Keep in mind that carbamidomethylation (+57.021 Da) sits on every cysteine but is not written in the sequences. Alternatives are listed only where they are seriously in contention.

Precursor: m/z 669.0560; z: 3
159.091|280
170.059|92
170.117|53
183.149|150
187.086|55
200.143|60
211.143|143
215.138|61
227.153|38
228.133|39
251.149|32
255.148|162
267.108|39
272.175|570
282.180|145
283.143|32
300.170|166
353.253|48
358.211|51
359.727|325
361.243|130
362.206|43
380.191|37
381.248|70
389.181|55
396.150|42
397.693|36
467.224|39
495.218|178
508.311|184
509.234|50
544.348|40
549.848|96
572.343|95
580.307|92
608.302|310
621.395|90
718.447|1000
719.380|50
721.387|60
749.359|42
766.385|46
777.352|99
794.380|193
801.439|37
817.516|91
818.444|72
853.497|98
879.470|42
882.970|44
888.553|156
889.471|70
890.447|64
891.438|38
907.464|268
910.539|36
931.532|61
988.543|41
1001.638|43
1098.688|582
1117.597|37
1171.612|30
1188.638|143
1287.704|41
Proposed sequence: WIVEEHIPLAVPLFK(hib)K (90%)
Modifications: hydroxyisobutyrylation on K15
Calculated mass: 2004.1448 Da
Precursor error: +0.7 ppm
Explained intensity: 75%
Measured neutral mass: 2004.146 Da
Order not shown by the fragments: W1-I2, V3-H6, K15-K16
Assigned peaks:
ion	m/z
y(5)	718.447
y(9)	1098.688
a(2)	272.175
y(5)++	359.727
imm W	159.091
b(7)	907.464
b(6)	794.380
y(3)	508.311
internal VEEH	495.218
b(2)	300.170
y(7)	888.553
internal IP-CO	183.149
internal PLA	282.180
b(10)	1188.638
internal IP	211.143
y(2)	361.243
y(14)++	853.497
y(9)++	549.848
internal PLFK(hib)	572.343
y(6)	817.516
y(4)	621.395
internal PLAV	381.248
internal PLF	358.211
internal EEHI	509.234
a(6)	766.385
internal FK(hib)	362.206
y(8)	1001.638
internal EEH	396.150
a(7)	879.470
b(11)	1287.704
internal EH	267.108
b(9)	1117.597
internal EHI	380.191
b(6)++	397.693
internal HI	251.149

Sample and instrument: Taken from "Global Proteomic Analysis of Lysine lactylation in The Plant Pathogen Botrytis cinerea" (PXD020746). Experimental condition: organism: Botrytis cinerea; strain: B05.10; material: mycelium; genotype: wild type; medium: YEPD; extract: anti-lactyllysine enriched tryptic peptides. Proteolytic enzyme: trypsin. Acquisition details: instrument Q Exactive HF, fragmentation HCD.